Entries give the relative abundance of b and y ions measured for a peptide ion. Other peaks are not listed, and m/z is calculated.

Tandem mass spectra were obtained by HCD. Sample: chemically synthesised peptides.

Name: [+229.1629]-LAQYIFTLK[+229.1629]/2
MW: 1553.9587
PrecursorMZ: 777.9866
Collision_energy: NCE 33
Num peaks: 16
343.254 94 b1
376.276 90 y1
414.291 75 b2
489.360 35 y2
542.350 78 b3
590.407 54 y3
705.413 71 b4
737.476 100 y4
818.497 62 b5
850.560 51 y5
965.566 29 b6
1013.623 41 y6
1066.613 21 b7
1141.682 30 y7
1179.698 12 b8
1212.719 48 y8

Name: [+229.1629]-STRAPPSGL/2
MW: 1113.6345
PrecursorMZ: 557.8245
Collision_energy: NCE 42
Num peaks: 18
132.102 10 y1
189.123 10 y2
276.155 5 y3
317.202 11 b1
323.198 5 b4 2+
371.724 12 b5 2+
373.208 33 y4
418.250 11 b2
420.250 12 b6 2+
463.766 6 b7 2+
470.261 100 y5
492.277 10 b8 2+
541.298 5 y6
574.351 21 b3
645.388 4 b4
697.399 4 y7
798.447 5 y8
926.526 1 b7

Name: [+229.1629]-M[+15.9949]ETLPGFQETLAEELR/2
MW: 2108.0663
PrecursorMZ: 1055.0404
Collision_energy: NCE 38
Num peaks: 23
175.119 63 y1
288.203 85 y2
377.206 17 b1
417.246 35 y3
506.248 18 b2
546.288 9 y4
607.296 34 b3
617.325 15 y5
695.354 9 y12 2+
720.380 34 b4
730.409 13 y6
751.896 1 y13 2+
831.457 31 y7
874.454 4 b6
960.500 10 y8
1021.523 5 b7
1088.558 11 y9
1235.627 6 y10
1292.648 11 y11
1389.701 100 y12
1502.785 14 y13
1603.833 10 y14
1732.875 5 y15

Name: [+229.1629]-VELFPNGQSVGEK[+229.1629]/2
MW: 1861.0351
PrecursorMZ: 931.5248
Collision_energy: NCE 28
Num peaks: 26
329.239 27 b1
376.276 27 y1
458.281 40 b2
505.318 4 y2
562.340 29 y3
571.365 55 b3
572.812 8 y9 2+
646.346 6 y10 2+
661.408 8 y4
718.434 100 b4
748.440 14 y5
815.486 2 b5
876.499 3 y6
929.529 5 b6
933.520 9 y7
986.551 3 b7
1047.563 4 y8
1114.609 6 b8
1144.616 75 y9
1201.641 4 b9
1291.684 16 y10
1300.710 6 b10
1357.731 1 b11
1404.768 9 y11
1486.774 5 b12
1533.811 6 y12

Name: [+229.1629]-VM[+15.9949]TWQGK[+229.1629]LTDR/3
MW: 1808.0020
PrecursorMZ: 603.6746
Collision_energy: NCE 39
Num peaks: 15
175.119 100 y1
290.146 5 y2
329.239 28 b1
391.194 5 y3
459.782 7 y6 2+
476.274 5 b2
504.278 7 y4
523.811 5 y7 2+
577.322 7 b3
616.851 40 y8 2+
667.375 12 y9 2+
763.401 2 b4
817.952 2 b10 2+
918.557 7 y6
1046.616 2 y7

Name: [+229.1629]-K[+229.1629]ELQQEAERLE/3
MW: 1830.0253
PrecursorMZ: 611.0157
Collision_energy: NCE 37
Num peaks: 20
148.060 14 y1
261.145 14 y2
294.218 16 b1 2+
358.739 100 b2 2+
415.281 41 b3 2+
417.246 28 y3
479.310 49 b4 2+
543.340 38 b5 2+
546.288 7 y4
587.428 4 b1
607.861 57 b6 2+
617.325 29 y5
643.379 29 b7 2+
707.901 27 b8 2+
746.368 13 y6
874.427 14 y7
957.613 3 b4
1002.485 9 y8
1115.569 8 y9
1244.612 4 y10